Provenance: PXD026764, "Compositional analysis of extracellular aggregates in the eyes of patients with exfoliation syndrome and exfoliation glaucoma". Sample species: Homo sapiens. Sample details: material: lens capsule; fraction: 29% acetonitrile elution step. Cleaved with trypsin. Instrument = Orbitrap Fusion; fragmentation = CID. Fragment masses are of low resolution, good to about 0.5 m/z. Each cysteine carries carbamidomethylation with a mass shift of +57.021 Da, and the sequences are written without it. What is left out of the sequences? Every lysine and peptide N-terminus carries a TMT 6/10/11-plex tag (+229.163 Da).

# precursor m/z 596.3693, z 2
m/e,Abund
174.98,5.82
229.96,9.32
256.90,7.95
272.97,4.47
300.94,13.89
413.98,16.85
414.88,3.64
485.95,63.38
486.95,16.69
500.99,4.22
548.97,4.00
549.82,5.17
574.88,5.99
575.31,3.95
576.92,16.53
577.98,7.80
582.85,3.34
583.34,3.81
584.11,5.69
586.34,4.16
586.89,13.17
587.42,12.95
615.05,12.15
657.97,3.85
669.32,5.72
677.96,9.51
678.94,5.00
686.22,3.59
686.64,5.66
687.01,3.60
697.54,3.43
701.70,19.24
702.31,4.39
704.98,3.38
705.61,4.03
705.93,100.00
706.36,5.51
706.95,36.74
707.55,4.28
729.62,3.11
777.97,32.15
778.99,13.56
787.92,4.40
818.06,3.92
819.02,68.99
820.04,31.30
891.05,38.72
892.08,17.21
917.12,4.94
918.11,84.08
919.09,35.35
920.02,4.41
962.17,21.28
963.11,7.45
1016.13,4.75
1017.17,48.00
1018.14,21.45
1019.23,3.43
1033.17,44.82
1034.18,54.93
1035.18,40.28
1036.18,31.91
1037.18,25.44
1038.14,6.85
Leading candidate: ALYELVVR
Est. probability: 99%
Elemental formula: C53[13C]4H95N12[15N]O14 | Calculated mass: 1190.7226 Da | Precursor error: +1.2 ppm | Intensity explained: 61% | Bond coverage: 7 of 7 | Organism: Homo sapiens | Specificity: one end was not made by the enzyme | Order not fixed by the main ion series: none
Annotated peaks: 256.90 is y2-NH3, 272.97 is a1, 300.94 is b1, 413.98 is b2, 414.88 is b2 isotope, 485.95 is y4, 486.95 is y4 isotope, 548.97 is a3, 576.92 is b3, 577.98 is b3 isotope, 586.89 is p-H2O^2+, 615.05 is y5, 677.96 is a4, 705.93 is b4, 777.97 is y6, 778.99 is y6 isotope, 819.02 is b5, 820.04 is b5 isotope, 891.05 is y7, 892.08 is y7 isotope, 918.11 is b6, 919.09 is b6 isotope, 1017.17 is b7, 1018.14 is b7 isotope